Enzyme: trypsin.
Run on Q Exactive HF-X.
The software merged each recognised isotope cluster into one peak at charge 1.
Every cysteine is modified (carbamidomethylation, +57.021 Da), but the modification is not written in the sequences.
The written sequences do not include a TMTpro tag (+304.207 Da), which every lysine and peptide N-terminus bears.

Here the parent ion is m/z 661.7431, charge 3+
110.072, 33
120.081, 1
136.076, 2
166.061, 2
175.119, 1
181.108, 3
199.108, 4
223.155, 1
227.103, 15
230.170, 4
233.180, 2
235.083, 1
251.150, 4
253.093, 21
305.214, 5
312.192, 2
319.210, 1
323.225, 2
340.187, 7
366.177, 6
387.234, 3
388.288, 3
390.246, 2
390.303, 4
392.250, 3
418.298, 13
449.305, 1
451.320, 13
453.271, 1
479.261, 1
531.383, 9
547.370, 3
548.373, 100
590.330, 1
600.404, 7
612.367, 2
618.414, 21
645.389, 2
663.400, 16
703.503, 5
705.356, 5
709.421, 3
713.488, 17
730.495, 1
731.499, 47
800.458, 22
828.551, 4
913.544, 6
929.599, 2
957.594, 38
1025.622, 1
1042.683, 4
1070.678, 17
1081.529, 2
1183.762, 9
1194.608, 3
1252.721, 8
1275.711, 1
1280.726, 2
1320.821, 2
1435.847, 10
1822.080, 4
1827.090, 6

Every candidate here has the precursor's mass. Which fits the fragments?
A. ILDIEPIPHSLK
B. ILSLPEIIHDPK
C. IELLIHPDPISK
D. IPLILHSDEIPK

Final answer: B, ILSLPEIIHDPK.

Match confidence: high, 99%
Peak labels: 451.320 (y1), 548.373 (y2), 663.400 (y3), 800.458 (y4), 913.544 (y5), 1252.721 (y8), 418.298 (b1), 531.383 (b2), 618.414 (b3), 731.499 (b4), 828.551 (b5), 957.594 (b6), 1070.678 (b7), 1183.762 (b8), 1320.821 (b9), 1435.847 (b10), 645.389 (y3-H2O), 600.404 (b3-H2O), 713.488 (b4-H2O), 709.421 (b10-H2O^2+), 390.303 (a1), 703.503 (a4), 929.599 (a6), 1042.683 (a7), 199.108 (PE-CO internal), 223.155 (IH-CO internal), 227.103 (PE internal), 251.150 (IH internal), 253.093 (HD internal), 340.187 (LPE internal), 366.177 (IHD internal), 453.271 (LPEI internal), 479.261 (IIHD internal), 590.330 (PEIIH internal), 705.356 (PEIIHD internal), 110.072 (imm H), 305.214 (intact tag)